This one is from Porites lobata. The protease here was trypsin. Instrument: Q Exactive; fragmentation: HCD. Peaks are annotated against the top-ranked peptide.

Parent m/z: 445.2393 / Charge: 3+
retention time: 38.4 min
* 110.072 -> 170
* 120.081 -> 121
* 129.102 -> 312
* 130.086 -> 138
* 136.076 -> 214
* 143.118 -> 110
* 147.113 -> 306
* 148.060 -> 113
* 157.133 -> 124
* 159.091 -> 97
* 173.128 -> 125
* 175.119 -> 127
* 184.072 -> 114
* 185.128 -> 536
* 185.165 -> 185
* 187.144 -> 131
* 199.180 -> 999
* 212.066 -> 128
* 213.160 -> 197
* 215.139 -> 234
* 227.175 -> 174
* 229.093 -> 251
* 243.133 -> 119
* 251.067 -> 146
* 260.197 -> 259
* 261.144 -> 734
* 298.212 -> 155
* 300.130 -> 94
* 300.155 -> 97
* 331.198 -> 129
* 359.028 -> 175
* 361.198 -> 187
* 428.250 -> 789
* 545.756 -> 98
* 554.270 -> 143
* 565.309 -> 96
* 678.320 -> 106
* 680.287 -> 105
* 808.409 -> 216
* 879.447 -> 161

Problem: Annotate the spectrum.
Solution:
* 199.180 = a2+
* 428.250 = y4+
* 129.102 = y1-H2O+
* 147.113 = y1+
* 229.093 = int. NN
* 808.409 = y7+
* 227.175 = b2+
* 110.072 = imm. H
* 879.447 = y8+
* 554.270 = y10++
* 130.086 = y1-NH3+
* 331.198 = y3+
* 545.756 = y10-NH3++
* 159.091 = imm. W
* 565.309 = y5+
* 300.130 = int. NNA

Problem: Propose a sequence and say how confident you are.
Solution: LINNAGWHPPSK [99%]